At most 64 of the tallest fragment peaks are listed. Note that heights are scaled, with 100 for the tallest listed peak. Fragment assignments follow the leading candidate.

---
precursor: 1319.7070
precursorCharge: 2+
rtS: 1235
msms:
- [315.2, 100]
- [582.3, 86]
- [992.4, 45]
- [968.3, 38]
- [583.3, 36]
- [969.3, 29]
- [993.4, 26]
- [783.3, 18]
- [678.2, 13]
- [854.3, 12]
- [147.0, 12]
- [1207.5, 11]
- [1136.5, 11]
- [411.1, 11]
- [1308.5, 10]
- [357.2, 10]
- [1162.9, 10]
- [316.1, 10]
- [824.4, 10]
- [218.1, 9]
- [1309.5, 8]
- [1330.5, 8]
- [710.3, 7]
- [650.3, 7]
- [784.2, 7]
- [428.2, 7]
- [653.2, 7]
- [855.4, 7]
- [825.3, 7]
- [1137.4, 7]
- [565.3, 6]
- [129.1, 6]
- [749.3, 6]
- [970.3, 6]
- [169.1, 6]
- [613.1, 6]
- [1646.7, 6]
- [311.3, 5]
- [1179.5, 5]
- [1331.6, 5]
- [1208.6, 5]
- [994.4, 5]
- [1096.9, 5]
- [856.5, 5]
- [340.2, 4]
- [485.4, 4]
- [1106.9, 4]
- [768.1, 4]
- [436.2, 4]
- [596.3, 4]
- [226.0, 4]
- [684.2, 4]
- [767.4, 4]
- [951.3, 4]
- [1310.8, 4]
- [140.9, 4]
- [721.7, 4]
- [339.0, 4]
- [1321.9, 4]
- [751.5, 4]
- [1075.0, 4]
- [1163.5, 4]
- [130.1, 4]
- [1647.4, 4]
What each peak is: 315.2 = y3, 582.3 = y6, 992.4 = y12, 968.3 = b9, 583.3 = y6 isotope, 969.3 = b9 isotope, 993.4 = y12 isotope, 783.3 = b7, 854.3 = b8, 147.0 = y1, 1207.5 = b12, 1136.5 = b11, 411.1 = y4-NH3, 1308.5 = b13, 357.2 = b3, 1162.9 = b26²⁺ or y14, 824.4 = y10, 218.1 = y2, 1309.5 = b13 isotope, 1330.5 = y16, 710.3 = y8, 784.2 = b7 isotope, 428.2 = y4, 653.2 = y7, 855.4 = b8 isotope, 1137.4 = b11 isotope, 565.3 = y6-NH3, 749.3 = y9-H2O, 613.1 = b5, 1646.7 = b17, 1179.5 = a12, 1331.6 = y16 isotope, 1208.6 = b12 isotope, 340.2 = b3-NH3, 596.3 = b5-NH3, 684.2 = b6, 767.4 = y9, 951.3 = b9-NH3, 1310.8 = parent-H2O²⁺, 339.0 = b3-H2O
Candidate sequences:
* RAEQQAVANPAATPAGLPAGGGAPGLPAK (99%)
Error: +0.3 ppm
Intensity explained: 83%
Bonds covered: 19 of 28
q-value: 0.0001
Taxon: Drosophila melanogaster
Observed mass: 2637.399 Da

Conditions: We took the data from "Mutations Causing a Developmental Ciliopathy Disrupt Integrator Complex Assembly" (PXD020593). Species listed for the study: Drosophila melanogaster and Homo sapiens. The digestion used trypsin. Mass spectrometer used: Orbitrap Fusion. Fragments were measured at unit resolution, so match them within 0.5 m/z.